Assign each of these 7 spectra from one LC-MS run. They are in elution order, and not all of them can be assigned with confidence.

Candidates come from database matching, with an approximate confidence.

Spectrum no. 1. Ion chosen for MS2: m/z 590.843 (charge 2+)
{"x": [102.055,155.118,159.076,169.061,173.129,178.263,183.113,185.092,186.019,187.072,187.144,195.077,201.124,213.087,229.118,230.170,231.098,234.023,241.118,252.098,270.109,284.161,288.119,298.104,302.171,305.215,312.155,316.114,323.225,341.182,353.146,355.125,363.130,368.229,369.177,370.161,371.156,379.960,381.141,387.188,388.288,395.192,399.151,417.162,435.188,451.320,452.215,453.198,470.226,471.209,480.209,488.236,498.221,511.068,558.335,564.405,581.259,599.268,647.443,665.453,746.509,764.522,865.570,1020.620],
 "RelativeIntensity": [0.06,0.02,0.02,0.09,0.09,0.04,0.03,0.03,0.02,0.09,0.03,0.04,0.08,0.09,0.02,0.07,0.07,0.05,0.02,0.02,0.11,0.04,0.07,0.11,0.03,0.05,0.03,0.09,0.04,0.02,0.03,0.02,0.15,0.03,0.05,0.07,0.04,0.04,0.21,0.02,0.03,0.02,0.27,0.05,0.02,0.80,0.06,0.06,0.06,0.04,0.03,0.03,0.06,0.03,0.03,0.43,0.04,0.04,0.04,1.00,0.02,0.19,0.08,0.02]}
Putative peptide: EGETVTLK[+304.2071], 99%
PTMs: a TMTpro tag on K8
Peak annotations:
m/z 102.055: a1
m/z 159.076: a2
m/z 169.061: b2-H2O
m/z 173.129: TV-CO internal
m/z 183.113: TV-H2O internal
m/z 187.072: b2
m/z 201.124: TV internal
m/z 213.087: ET-H2O internal
m/z 231.098: ET internal
m/z 284.161: TVT-H2O internal
m/z 288.119: a3
m/z 298.104: b3-H2O
m/z 302.171: TVT internal
m/z 305.215: intact tag
m/z 316.114: b3
m/z 387.188: GETV internal
m/z 399.151: b4-H2O
m/z 417.162: b4
m/z 451.320: y1
m/z 498.221: b5-H2O
m/z 564.405: y2
m/z 599.268: b6-H2O
m/z 647.443: y3-H2O
m/z 665.453: y3
m/z 746.509: y4-H2O
m/z 764.522: y4
m/z 865.570: y5

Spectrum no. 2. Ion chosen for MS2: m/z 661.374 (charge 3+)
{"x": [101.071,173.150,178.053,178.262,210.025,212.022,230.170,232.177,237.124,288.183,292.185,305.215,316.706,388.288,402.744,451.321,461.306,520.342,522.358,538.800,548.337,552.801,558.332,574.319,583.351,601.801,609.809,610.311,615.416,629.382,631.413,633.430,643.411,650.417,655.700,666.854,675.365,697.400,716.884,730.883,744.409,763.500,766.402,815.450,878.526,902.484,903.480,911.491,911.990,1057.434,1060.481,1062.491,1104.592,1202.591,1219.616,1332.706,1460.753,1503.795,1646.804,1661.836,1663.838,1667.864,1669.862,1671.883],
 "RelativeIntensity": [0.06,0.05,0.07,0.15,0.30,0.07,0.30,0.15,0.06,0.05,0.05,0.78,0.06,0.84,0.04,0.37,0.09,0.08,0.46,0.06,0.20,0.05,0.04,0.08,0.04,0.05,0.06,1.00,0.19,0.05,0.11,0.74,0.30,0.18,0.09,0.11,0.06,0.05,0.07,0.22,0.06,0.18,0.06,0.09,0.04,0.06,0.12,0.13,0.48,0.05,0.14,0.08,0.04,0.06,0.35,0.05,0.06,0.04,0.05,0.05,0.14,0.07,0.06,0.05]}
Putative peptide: [+304.2071]-RNWASGQDLQAK[+304.2071], 99%
PTMs: a TMTpro tag on the N-terminus and a TMTpro tag on K12
Termini: one end was not made by the enzyme
Peak annotations:
m/z 101.071: immonium Q
m/z 288.183: b2 2+
m/z 305.215: intact tag
m/z 451.321: y1
m/z 522.358: y2
m/z 552.801: b7 2+
m/z 558.332: b2-NH3
m/z 601.801: b8-NH3 2+
m/z 610.311: b8 2+
m/z 650.417: y3
m/z 655.700: precursor-NH3 3+
m/z 666.854: b9 2+
m/z 730.883: b10 2+
m/z 744.409: b3-NH3
m/z 763.500: y4
m/z 766.402: b11 2+
m/z 815.450: b4-NH3
m/z 878.526: y5
m/z 902.484: b5-NH3
m/z 1104.592: b7
m/z 1202.591: b8-NH3
m/z 1219.616: b8
m/z 1332.706: b9
m/z 1460.753: b10
m/z 1503.795: y11-H2O

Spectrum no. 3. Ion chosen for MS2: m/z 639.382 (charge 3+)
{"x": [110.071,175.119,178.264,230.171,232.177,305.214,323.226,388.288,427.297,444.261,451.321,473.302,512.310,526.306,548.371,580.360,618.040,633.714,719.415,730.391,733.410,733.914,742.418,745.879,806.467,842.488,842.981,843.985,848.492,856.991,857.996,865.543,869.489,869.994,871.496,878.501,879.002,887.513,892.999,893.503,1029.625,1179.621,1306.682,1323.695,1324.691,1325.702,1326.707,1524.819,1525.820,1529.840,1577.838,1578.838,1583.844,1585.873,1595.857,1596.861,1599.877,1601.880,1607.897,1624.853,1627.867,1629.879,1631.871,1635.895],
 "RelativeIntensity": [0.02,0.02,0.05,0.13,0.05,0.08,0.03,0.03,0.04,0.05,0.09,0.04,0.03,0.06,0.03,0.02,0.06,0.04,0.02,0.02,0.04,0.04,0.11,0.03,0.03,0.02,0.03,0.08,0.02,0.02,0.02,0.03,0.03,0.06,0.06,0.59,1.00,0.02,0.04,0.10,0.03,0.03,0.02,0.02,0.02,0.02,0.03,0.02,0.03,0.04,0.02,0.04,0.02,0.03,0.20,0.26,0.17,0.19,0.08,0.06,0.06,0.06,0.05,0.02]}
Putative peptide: [+304.2071]-K[+304.2071]YEATLEK[+304.2071] with a sodium ion in place of a proton (+21.982 Da); the site is not settled, 40%
Peak annotations:
m/z 305.214: intact tag
m/z 451.321: y1
m/z 526.306: b3 2+
m/z 580.360: y2
m/z 633.714: precursor-NH3 3+
m/z 733.410: b7 2+
m/z 733.914: b7 2+ 13C
m/z 865.543: y5
m/z 1179.621: y7

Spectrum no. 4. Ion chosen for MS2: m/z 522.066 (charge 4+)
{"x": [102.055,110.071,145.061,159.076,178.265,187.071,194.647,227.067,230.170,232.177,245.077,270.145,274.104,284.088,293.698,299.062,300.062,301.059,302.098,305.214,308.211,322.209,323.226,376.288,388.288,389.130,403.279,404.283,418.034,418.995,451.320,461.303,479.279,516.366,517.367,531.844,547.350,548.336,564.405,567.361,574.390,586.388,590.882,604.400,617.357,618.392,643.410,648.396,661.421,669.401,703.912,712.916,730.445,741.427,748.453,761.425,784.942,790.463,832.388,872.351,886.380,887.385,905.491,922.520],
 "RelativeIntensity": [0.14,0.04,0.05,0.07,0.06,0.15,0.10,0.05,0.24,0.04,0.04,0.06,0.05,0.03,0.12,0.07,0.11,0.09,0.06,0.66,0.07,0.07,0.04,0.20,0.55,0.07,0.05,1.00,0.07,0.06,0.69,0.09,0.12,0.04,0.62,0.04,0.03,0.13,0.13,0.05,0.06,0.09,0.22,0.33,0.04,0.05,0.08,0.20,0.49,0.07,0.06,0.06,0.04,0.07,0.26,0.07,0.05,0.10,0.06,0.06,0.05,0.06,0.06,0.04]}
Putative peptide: [+304.2071]-VLSGEDK[+304.2071]SN[-17.0265]IK[+304.2071], 70%
Peak annotations:
m/z 102.055: immonium E
m/z 145.061: SG internal
m/z 159.076: GE-CO internal
m/z 187.071: GE internal
m/z 227.067: ED-H2O internal
m/z 245.077: ED internal
m/z 274.104: SGE internal
m/z 284.088: GED-H2O internal
m/z 302.098: GED internal
m/z 305.214: intact tag
m/z 376.288: a1
m/z 389.130: SGED internal
m/z 404.283: b1
m/z 451.320: y1
m/z 517.367: b2
m/z 548.336: DK[+304.2071] internal
m/z 564.405: y2
m/z 586.388: b3-H2O
m/z 590.882: y5 2+
m/z 604.400: b3
m/z 617.357: K[+304.2071]SN[-17.0265] internal
m/z 643.410: b4-H2O
m/z 648.396: y6 2+
m/z 661.421: b4
m/z 669.401: b7 2+
m/z 703.912: b8-H2O 2+
m/z 712.916: b8 2+
m/z 730.445: y4-H2O
m/z 741.427: y8 2+
m/z 748.453: y4
m/z 761.425: b9 2+
m/z 784.942: y9 2+
m/z 790.463: b5
m/z 905.491: b6

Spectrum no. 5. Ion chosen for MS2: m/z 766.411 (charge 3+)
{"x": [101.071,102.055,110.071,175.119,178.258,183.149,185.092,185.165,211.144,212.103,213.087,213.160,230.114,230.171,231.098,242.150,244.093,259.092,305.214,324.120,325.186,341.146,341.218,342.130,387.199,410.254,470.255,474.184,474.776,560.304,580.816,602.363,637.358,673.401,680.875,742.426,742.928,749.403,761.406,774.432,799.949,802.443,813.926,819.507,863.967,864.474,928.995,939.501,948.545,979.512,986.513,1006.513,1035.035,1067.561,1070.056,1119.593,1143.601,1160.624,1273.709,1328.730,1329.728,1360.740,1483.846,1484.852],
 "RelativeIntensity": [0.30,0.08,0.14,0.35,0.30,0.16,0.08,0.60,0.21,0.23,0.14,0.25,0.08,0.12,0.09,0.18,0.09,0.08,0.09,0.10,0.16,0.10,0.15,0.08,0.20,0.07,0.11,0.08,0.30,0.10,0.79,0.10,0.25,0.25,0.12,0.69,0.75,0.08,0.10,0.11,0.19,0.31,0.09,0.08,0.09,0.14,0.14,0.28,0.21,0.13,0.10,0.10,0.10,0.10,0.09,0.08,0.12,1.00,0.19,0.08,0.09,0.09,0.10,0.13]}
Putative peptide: VLQTEENPLLPDEK[+304.2071]PDR, 90%
PTMs: a TMTpro tag on K14
Peak annotations:
m/z 101.071: immonium Q
m/z 102.055: immonium E
m/z 175.119: y1
m/z 183.149: PL-CO internal
m/z 185.092: PD-CO internal
m/z 185.165: a2
m/z 211.144: PL internal
m/z 212.103: NP internal
m/z 213.087: PD internal
m/z 213.160: b2
m/z 230.114: QT internal
m/z 231.098: TE internal
m/z 242.150: LQ internal
m/z 244.093: EN internal
m/z 259.092: EE internal
m/z 305.214: intact tag
m/z 324.120: PDE-H2O internal
m/z 325.186: NPL internal
m/z 341.146: ENP internal
m/z 341.218: b3
m/z 342.130: PDE internal
m/z 387.199: y3
m/z 410.254: y4 2+
m/z 474.184: TEEN internal
m/z 474.776: y5 2+
m/z 580.816: y7 2+
m/z 637.358: y8 2+
m/z 742.426: y10 2+
m/z 742.928: y10 2+ 13C
m/z 774.432: PDEK[+304.2071] internal
m/z 819.507: y4
m/z 863.967: y12 2+
m/z 864.474: y12 2+ 13C
m/z 948.545: y5
m/z 986.513: PDEK[+304.2071]PD internal
m/z 1006.513: b9-H2O
m/z 1143.601: y7-NH3
m/z 1160.624: y7
m/z 1273.709: y8
m/z 1483.846: y10
m/z 1484.852: y10 13C

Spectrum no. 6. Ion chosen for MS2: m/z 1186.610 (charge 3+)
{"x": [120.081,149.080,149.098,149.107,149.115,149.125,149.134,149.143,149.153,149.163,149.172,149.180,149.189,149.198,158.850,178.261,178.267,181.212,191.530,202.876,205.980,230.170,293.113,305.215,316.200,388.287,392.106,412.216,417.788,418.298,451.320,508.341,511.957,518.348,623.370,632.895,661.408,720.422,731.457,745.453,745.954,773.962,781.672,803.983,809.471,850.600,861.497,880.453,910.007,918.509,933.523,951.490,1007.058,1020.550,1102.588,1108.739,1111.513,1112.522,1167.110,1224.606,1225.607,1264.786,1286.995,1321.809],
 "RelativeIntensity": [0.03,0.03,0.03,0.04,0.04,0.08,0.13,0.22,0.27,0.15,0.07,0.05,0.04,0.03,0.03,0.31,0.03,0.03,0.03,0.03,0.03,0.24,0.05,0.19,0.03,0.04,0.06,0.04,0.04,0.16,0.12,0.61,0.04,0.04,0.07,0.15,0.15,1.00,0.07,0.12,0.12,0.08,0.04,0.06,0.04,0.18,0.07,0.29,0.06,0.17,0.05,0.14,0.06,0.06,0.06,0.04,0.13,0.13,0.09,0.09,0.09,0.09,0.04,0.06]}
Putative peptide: [+304.2071]-LK[+304.2071]QGTQGPAGSSN[+0.9840]GFYEIC[+57.0215]AC[+57.0215]PDGK[+304.2071] via the M+2 peak, 90%
PTMs: a TMTpro tag on the N-terminus, a TMTpro tag on K2, deamidation on N13, carbamidomethylation on C19, carbamidomethylation on C21 and a TMTpro tag on K25
Peak annotations:
m/z 120.081: immonium F
m/z 293.113: YE internal
m/z 305.215: intact tag
m/z 392.106: C[+57.0215]AC[+57.0215] internal
m/z 418.298: b1
m/z 451.320: y1
m/z 508.341: y2
m/z 518.348: b4 2+
m/z 623.370: y3
m/z 632.895: b6 2+
m/z 661.408: b7 2+
m/z 720.422: y4
m/z 745.453: b9 2+
m/z 745.954: b9 2+ 13C
m/z 773.962: b10 2+
m/z 850.600: b2
m/z 880.453: y5
m/z 918.509: b13 2+
m/z 951.490: y6
m/z 1020.550: b15 2+
m/z 1111.513: y7
m/z 1112.522: y7 13C
m/z 1224.606: y8
m/z 1225.607: y8 13C
m/z 1264.786: b6
m/z 1321.809: b7

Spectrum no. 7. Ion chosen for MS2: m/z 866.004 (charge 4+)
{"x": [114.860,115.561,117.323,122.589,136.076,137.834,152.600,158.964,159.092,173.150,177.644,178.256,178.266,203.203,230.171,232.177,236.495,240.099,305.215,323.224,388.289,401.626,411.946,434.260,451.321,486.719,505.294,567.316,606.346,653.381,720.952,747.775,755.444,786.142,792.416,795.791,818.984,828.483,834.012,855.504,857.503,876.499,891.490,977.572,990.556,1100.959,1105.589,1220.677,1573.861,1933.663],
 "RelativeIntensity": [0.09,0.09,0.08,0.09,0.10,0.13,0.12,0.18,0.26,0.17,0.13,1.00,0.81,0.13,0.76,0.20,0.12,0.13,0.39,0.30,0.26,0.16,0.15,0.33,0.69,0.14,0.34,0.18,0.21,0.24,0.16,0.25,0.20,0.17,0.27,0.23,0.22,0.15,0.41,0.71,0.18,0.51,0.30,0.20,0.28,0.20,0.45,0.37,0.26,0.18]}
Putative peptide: [+304.2071]-EATWVVDVK[+304.2071]N[+0.9840]GK[+304.2071]GSVLPNSDK[+304.2071], 98%
PTMs: a TMTpro tag on the N-terminus, a TMTpro tag on K9, deamidation on N10, a TMTpro tag on K12 and a TMTpro tag on K21
Peak annotations:
m/z 159.092: immonium W
m/z 305.215: intact tag
m/z 434.260: b1
m/z 451.321: y1
m/z 505.294: b2
m/z 606.346: b3
m/z 653.381: y3
m/z 747.775: b12 3+
m/z 786.142: y14 3+
m/z 792.416: b4
m/z 795.791: b14 3+
m/z 818.984: b9 2+
m/z 855.504: y11 2+
m/z 857.503: y16 3+
m/z 876.499: b10 2+
m/z 891.490: b5
m/z 977.572: y6
m/z 990.556: b6
m/z 1105.589: b7
m/z 1220.677: y9

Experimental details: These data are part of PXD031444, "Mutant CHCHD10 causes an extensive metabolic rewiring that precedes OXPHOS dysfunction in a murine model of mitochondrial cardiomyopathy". This sample is of Mus musculus origin. Sample conditions: material: heart. The peptides come from proteins digested with trypsin. Instrument: Orbitrap Fusion Lumos (fragmentation by HCD).